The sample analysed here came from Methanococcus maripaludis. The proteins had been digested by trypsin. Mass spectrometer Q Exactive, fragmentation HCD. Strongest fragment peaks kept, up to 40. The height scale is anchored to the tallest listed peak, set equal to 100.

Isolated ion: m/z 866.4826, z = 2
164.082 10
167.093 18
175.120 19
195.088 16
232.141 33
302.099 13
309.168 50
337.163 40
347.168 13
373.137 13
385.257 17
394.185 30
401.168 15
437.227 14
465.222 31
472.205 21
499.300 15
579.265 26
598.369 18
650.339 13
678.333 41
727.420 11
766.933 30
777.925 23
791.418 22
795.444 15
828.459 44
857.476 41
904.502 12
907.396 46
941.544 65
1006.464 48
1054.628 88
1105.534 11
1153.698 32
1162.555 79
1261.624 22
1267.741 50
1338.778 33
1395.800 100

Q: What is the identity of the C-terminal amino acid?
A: The residue is arginine (R).

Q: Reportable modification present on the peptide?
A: No modification to report.

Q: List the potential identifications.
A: AAGHGANVIITEVNPIR
Estimated confidence: firm
Also possible: none in contention

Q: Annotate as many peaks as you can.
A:
| m/z | ion |
|---|---|
| 175.120 | y1 |
| 385.257 | y3 |
| 499.300 | y4 |
| 598.369 | y5 |
| 828.459 | y7 |
| 941.544 | y8 |
| 1054.628 | y9 |
| 1153.698 | y10 |
| 1267.741 | y11 |
| 1338.778 | y12 |
| 1395.800 | y13 |
| 766.933 | y14++ |
| 795.444 | y15++ |
| 337.163 | b4 |
| 394.185 | b5 |
| 465.222 | b6 |
| 579.265 | b7 |
| 678.333 | b8 |
| 791.418 | b9 |
| 904.502 | b10 |
| 309.168 | a4 |
| 437.227 | a6 |
| 650.339 | a8 |
| 857.476 | precursor-H2O++ |
| 167.093 | internal-GH-CO |
| 195.088 | internal-GH |
Looks chimeric with: AVDDAVGVVGC(+57.02)TIEDGR/2 at m/z 866.92, with y2 232.141, y3 347.168, b4 401.168, b5 472.205, y8 907.396, y9 1006.464, y10 1105.534, y11 1162.555, y12 1261.624